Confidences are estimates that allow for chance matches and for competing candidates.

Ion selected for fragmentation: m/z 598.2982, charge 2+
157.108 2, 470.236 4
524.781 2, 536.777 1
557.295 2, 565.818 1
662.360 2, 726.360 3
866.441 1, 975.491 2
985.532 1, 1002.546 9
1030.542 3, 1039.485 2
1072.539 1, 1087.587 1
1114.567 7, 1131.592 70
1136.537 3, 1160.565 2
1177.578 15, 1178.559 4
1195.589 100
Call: RPTDGRLSFM(ox)
How sure: probable
Could also be: none
Mods: oxidation on M10 | Chemical formula: C50H82N16O16S | Precursor error: +0.3 ppm | Explained intensity: 53% | Bond coverage: 3 of 9 | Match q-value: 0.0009 | Protein match: F-box only protein 7 (FBXO7, Q9Y3I1) | Protein's organism: Homo sapiens | Measured neutral mass: 1194.582 Da | Order not fixed by the main ion series: P2-D4, G5-F9
Peak assignments: 726.36 (y(6)) | 1039.49 (y(9)) | 470.24 (b(4)) | 1030.54 (b(9)) | 662.36 (y(6)-CH4SO) | 975.49 (y(9)-CH4SO) | 866.44 (b(8)-NH3) | 1002.55 (a(9)) | 1195.59 (precursor)

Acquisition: This sample is of Homo sapiens origin. Experimental condition: strain: C1R.B*07:02; material: B-lymphoblastoid cells; genotype: transfected with HLA-B*07:02; treatment: uninfected; extract: HLA class I peptides immunopurified with W6/32 antibody; fraction: pool 8. Protease digestion: not performed. For these measurements the instrument was Q Exactive.